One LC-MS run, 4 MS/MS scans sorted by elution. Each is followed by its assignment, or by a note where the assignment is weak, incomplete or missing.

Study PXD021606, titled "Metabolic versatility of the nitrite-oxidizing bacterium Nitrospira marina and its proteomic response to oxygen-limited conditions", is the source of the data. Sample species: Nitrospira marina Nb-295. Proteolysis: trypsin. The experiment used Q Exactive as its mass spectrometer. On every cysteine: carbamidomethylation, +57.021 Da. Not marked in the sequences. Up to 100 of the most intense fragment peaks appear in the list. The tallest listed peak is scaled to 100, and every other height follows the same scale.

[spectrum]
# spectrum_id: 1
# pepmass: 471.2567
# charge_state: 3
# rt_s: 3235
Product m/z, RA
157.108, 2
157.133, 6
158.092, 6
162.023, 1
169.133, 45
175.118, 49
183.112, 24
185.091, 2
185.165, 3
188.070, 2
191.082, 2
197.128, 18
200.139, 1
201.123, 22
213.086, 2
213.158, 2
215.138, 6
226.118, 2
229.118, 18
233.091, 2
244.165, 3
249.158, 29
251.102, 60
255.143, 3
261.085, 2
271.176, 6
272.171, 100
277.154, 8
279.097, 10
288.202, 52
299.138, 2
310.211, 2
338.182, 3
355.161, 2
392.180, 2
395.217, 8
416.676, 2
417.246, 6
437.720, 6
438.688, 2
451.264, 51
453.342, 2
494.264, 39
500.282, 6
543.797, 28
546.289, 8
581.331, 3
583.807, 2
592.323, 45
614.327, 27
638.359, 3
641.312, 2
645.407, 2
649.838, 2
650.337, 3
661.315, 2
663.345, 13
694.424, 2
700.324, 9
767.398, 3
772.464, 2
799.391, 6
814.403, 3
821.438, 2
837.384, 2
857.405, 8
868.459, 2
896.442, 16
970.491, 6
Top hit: unidentified

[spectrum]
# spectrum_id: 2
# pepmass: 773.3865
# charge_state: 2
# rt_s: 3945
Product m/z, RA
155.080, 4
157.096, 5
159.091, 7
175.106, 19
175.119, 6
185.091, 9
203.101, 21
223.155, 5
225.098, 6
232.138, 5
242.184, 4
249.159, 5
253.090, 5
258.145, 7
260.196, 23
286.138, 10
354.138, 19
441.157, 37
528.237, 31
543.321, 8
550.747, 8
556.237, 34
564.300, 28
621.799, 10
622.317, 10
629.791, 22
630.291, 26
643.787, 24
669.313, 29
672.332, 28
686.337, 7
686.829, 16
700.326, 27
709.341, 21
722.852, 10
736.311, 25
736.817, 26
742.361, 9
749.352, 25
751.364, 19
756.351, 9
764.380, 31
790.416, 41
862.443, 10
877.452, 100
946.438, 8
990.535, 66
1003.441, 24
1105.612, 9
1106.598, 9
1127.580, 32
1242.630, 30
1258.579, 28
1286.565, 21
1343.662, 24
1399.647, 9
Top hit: no reliable match

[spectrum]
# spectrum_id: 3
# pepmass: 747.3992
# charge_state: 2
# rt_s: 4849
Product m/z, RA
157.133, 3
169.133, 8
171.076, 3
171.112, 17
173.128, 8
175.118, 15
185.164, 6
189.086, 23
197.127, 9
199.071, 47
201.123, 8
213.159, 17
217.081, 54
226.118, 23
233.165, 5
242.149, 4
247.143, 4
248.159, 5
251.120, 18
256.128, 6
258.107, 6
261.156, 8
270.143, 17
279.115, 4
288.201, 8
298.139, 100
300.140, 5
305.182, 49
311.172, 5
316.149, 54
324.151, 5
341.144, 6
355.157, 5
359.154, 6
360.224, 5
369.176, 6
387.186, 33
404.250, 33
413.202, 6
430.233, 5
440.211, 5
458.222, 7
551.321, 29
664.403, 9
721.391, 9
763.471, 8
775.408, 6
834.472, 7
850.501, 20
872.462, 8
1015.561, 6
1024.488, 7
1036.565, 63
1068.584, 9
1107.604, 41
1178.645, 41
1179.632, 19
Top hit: none found

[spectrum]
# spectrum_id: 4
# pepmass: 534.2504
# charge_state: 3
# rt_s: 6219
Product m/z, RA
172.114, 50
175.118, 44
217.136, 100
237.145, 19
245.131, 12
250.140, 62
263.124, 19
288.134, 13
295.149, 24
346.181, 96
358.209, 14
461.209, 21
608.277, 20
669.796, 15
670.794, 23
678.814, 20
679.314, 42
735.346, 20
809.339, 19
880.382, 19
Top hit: MLQEAVDALFDNGR plus a sodium ion in place of a proton (+21.982 Da), site not determined
Match probability: 90%
Ions assigned: a2 at 217.14, y3 at 346.18, y1 at 175.12, y4 at 461.21, y12 2+ at 678.81, y5 at 608.28, y13 2+ at 735.35, b7 at 809.34, b8 at 880.38, y12-H2O 2+ at 669.80, b2 at 245.13